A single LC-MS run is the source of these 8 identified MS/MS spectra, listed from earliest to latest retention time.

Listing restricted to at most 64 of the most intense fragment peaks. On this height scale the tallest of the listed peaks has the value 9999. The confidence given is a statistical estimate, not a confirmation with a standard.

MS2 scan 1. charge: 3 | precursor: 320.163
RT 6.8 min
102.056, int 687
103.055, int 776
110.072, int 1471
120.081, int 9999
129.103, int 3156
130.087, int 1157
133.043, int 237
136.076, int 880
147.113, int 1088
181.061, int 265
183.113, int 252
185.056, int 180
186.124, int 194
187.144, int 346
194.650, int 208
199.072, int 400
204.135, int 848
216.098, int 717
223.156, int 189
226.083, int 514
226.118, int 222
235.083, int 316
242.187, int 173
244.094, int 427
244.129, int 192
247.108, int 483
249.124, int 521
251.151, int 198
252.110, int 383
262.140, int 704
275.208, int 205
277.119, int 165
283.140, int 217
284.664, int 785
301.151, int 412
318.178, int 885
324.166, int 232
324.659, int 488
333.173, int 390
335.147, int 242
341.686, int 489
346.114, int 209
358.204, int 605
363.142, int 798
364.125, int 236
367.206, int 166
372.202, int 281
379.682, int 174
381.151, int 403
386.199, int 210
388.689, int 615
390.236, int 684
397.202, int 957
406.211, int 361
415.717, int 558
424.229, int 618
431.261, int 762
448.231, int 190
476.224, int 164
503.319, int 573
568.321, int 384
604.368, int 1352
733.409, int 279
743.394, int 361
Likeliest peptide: FENHINGK (almost certain)
Neutral mass: 957.467 Da | Stretches of unproven order: none
Marked peaks:
imm(F)	120.081
y1-H2O	129.103
imm(H)	110.072
y1-NH3	130.087
y1	147.113
y7-H2O++	397.202
y3	318.178
y2	204.135
internal ENH-H2O	363.142
y5++	284.664
y4	431.261
internal EN-CO	216.098
imm(E)	102.056
a2	249.124
internal EN-H2O	226.083
y6++	341.686
internal EN	244.094
y3-NH3	301.151
internal ENH	381.151
y6-NH3++	333.173
y5	568.321
internal NH	252.110
y7++	406.211
internal HI	251.151
y2-H2O	186.124
internal HI-CO	223.156
b2	277.119
Probably mixed in: LNETIKDK, charge 3, m/z 320.85; its peaks: y2 262.140, y3 390.236, y4 503.319, y5 604.368, y6 733.409

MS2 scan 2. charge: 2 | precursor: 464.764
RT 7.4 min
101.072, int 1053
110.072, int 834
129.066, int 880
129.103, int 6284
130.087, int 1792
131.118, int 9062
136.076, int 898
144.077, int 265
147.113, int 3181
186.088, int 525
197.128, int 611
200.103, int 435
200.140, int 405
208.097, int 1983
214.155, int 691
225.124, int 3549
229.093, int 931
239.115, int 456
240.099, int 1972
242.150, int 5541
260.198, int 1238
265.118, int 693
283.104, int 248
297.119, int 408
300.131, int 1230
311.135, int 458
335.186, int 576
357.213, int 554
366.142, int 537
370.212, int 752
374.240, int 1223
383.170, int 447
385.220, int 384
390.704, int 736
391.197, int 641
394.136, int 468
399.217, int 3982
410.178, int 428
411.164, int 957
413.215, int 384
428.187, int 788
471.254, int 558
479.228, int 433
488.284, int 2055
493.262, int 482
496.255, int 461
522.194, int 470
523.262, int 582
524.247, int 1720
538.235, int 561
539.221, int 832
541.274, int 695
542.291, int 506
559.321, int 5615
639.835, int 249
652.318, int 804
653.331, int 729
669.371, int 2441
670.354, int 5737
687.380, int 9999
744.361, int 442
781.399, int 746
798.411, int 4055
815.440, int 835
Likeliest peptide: LQQANNIK (almost certain)
Neutral mass: 927.513 Da | Stretches of unproven order: none
Marked peaks:
y6	687.380
y1-H2O	129.103
y6-NH3	670.354
y5	559.321
b2	242.150
y7-NH3	798.411
b2-NH3	225.124
y1	147.113
y4	488.284
y1-NH3	130.087
y2	260.198
internal ANN	300.131
y3	374.240
imm(Q)	101.072
internal NN	229.093
y7	815.440
internal QANN	428.187
b3	370.212
a2	214.155
y4-NH3	471.254
y3-NH3	357.213
internal AN	186.088
y5-NH3	542.291
internal QA	200.103
internal ANNI	413.215

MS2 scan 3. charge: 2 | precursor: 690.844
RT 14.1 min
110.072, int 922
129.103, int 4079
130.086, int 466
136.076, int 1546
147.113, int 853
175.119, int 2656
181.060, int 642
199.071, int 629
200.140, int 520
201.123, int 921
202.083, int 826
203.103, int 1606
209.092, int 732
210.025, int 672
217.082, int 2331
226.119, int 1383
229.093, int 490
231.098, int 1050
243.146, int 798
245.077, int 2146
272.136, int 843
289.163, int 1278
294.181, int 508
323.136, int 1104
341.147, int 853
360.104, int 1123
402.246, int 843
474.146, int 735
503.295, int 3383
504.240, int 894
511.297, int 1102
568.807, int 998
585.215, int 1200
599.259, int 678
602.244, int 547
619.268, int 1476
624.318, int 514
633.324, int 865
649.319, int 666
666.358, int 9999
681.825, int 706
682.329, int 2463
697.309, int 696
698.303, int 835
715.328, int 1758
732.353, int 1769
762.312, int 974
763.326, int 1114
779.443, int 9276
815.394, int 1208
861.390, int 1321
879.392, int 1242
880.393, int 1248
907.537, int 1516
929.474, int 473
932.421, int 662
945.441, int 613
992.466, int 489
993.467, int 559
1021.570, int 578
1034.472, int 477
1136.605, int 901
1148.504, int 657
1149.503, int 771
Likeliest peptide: DEDNKLYTINR (almost certain)
Neutral mass: 1379.673 Da | Stretches of unproven order: none
Marked peaks:
y5	666.358
y6	779.443
y4	503.295
y1	175.119
parent-NH3++	682.329
a2	217.082
b2	245.077
b6	715.328
imm(Y)	136.076
y7	907.537
y2	289.163
b5-NH3	585.215
b3	360.104
y8++	511.297
y9++	568.807
y9	1136.605
y10++	633.324
y3	402.246
y2-NH3	272.136
b6-NH3	698.303
internal NK	243.146
b4	474.146
b5	602.244
y10-H2O++	624.318

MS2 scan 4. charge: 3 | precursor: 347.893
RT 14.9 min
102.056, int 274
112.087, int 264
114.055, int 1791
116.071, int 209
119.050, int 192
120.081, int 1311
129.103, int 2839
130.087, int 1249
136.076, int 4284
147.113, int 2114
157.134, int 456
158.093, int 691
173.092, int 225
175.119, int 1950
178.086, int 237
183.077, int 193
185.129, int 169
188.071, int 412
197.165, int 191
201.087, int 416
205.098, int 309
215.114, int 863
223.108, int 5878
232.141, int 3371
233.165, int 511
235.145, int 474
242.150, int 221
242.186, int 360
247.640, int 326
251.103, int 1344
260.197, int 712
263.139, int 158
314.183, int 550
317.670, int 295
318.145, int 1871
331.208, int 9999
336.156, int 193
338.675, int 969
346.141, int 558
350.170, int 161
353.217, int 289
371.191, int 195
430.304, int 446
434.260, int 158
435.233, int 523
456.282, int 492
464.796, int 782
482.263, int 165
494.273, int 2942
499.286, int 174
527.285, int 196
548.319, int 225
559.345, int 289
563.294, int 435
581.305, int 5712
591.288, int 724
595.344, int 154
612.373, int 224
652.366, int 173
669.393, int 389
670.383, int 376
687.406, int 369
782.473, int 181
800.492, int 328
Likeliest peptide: IKLQEVAIK (highly likely)
Neutral mass: 1040.657 Da | Stretches of unproven order: V6-A7
Marked peaks:
y1-H2O	129.103
y1	147.113
y1-NH3	130.087
y8++	464.796
y2	260.197
b4-H2O++	233.165
y8-NH3++	456.282
y4	430.304
y6-H2O	669.393
y6-NH3	670.383
y6	687.406
b2	242.186
y7	800.492
y5	559.345
imm(E)	102.056
b5	612.373
b7	782.473
b5-NH3	595.344

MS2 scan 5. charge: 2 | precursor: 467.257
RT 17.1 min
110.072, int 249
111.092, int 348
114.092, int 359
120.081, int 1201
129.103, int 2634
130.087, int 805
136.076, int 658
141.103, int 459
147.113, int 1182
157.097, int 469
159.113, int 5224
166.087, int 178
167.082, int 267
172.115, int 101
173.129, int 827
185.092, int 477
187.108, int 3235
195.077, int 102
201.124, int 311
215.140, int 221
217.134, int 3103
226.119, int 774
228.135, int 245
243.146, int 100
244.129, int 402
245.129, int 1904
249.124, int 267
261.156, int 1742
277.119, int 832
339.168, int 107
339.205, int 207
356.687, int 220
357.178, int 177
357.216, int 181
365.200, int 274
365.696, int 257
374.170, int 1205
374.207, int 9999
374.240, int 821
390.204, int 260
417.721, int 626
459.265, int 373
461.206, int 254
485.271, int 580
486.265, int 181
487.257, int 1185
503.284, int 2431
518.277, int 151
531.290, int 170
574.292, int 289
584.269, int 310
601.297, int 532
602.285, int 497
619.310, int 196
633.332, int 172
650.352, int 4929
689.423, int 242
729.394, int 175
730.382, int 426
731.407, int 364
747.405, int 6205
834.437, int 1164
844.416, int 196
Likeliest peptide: VSPFELNK (almost certain)
Neutral mass: 932.499 Da | Stretches of unproven order: none
Marked peaks:
y6++	374.207
y6	747.405
a2	159.113
y5	650.352
b2	187.108
internal PF-CO	217.134
y1-H2O	129.103
y4	503.284
internal PF	245.129
y2	261.156
internal PFE	374.170
imm(F)	120.081
internal PFEL	487.257
y1	147.113
y7	834.437
internal FE	277.119
y3	374.240
y1-NH3	130.087
y7++	417.721
y4-H2O	485.271
internal PFELN	601.297
internal SP	185.092
internal SP-CO	157.097
y6-NH3	730.382
y2-NH3	244.129
y6-H2O++	365.200
internal SP-H2O	167.082
internal FE-CO	249.124
internal FEL	390.204
y6-NH3++	365.696
internal SPFE	461.206
internal LN	228.135
y3-NH3	357.216
internal ELN	357.178
y6-H2O	729.394
internal ELN-H2O	339.168
y2-H2O	243.146

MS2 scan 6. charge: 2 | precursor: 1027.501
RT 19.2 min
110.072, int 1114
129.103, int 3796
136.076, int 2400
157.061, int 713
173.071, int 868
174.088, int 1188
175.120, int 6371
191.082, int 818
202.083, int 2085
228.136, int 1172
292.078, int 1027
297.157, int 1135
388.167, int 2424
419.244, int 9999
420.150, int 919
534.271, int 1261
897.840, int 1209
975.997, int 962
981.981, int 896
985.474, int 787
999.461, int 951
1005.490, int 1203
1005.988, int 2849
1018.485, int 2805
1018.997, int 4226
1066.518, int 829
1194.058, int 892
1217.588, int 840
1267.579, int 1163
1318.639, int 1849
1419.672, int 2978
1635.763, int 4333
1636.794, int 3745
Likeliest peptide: VQC(cam)MVTTGGTSLREDIMR (highly likely)
Neutral mass: 2052.987 Da | Stretches of unproven order: V1-Q2, M4-E14, I16-M17
Marked peaks:
y3	419.244
y1	175.120
b15	1635.763
parent-NH3++	1018.997
parent-H2O++	1018.485
b3	388.167
y12-NH3	1318.639
y4	534.271
b2	228.136
internal C(cam)M	292.078
b12-H2O	1217.588

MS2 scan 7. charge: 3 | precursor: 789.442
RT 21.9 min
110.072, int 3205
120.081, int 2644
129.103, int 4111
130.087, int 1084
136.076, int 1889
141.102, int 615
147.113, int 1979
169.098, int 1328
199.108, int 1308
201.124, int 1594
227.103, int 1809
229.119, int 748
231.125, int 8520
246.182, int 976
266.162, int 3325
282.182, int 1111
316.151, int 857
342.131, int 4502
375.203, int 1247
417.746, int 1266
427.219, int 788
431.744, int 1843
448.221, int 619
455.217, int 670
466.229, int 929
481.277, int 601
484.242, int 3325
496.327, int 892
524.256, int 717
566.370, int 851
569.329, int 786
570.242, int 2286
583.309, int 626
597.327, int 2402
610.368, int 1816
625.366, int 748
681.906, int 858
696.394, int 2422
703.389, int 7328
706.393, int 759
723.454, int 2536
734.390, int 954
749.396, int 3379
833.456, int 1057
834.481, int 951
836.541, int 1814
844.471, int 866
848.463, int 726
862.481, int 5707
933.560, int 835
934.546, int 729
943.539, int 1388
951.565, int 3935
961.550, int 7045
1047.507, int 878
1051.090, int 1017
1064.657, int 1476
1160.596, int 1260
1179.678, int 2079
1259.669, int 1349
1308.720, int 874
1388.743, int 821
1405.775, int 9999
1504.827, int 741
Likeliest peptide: KHPALSDIVPEDIDILNHLVK (almost certain)
Neutral mass: 2365.304 Da | Stretches of unproven order: K1-H2, P3-D7, H18-L19
Marked peaks:
y12	1405.775
y12++	703.389
b9	961.550
b8	862.481
internal PED	342.131
y1-H2O	129.103
y8	951.565
b7	749.396
b2	266.162
internal PALSD	484.242
imm(H)	110.072
y6	723.454
internal PALSDI	597.327
internal PEDID	570.242
y10	1179.678
y1	147.113
b8++	431.744
y5	610.368
y7	836.541
internal PE	227.103
internal LS	201.124
y9	1064.657
b9-H2O	943.539
internal PA	169.098
internal PE-CO	199.108
b7++	375.203
internal PAL	282.182
y1-NH3	130.087
y19++	1051.090
y2	246.182
a8	834.481
y4	496.327
y11	1308.720
b8-H2O	844.471
internal LSD	316.151
y8-H2O	933.560
y12-NH3	1388.743
internal DI	229.119
y8-NH3	934.546
internal PEDI	455.217
internal PA-CO	141.102
b9++	481.277

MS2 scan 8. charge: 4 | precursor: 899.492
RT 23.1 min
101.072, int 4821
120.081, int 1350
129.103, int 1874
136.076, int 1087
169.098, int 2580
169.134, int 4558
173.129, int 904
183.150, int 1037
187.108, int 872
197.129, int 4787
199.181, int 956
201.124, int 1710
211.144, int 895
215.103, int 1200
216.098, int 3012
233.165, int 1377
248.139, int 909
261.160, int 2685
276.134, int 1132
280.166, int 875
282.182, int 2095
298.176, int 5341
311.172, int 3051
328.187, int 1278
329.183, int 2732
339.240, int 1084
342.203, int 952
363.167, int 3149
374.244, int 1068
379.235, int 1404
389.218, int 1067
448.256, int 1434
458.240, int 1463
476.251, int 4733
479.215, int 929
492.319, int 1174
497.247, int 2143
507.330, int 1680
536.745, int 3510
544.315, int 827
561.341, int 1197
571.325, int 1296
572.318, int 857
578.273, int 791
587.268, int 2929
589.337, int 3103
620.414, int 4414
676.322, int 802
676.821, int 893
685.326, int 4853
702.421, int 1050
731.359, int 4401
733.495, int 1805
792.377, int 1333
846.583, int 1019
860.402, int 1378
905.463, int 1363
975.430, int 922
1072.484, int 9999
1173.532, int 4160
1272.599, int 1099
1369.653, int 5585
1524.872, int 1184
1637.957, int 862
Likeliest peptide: ISQFLIDVVDSYIIKPIPALPVTPDEPHHNNI (highly likely)
Neutral mass: 3593.939 Da | Stretches of unproven order: I1-S2, D7-L20, P27-H28, H29-I32
Marked peaks:
y9	1072.484
y12	1369.653
internal PVT	298.176
y12++	685.326
imm(Q)	101.072
internal PV	197.129
b4	476.251
internal PV-CO	169.134
y6	731.359
y10	1173.532
y9++	536.745
internal SQF	363.167
b5	589.337
b3-H2O	311.172
internal SQ	216.098
y10++	587.268
b3	329.183
internal FL	261.160
internal PA	169.098
y4	497.247
internal IPA	282.182
b2	201.124
b4-H2O	458.240
a4	448.256
internal PIPA	379.235
y7	860.402
internal FL-CO	233.165
imm(F)	120.081
b5-H2O	571.325
internal IDV	328.187
internal DV	215.103
a5	561.341
internal PIPAL	492.319
internal QF	276.134
y11	1272.599
imm(Y)	136.076
internal IKP	339.240
internal FLI	374.244
internal QFL	389.218
b6	702.421
internal PI-CO	183.150
internal LID	342.203
y8-H2O++	479.215
y8	975.430
internal QF-CO	248.139
a2	173.129
internal PI	211.144
y12-NH3++	676.821
internal PVT-H2O	280.166
internal DV-CO	187.108
y12-H2O++	676.322

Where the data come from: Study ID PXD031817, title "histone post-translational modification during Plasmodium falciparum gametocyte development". organism=Plasmodium falciparum 3D7. Experimental condition: strain: 3D7; material: gametocytes; extract: acid-extracted histones, in-gel digest. Peptides were generated by digestion with trypsin. Spectra from Q Exactive Plus.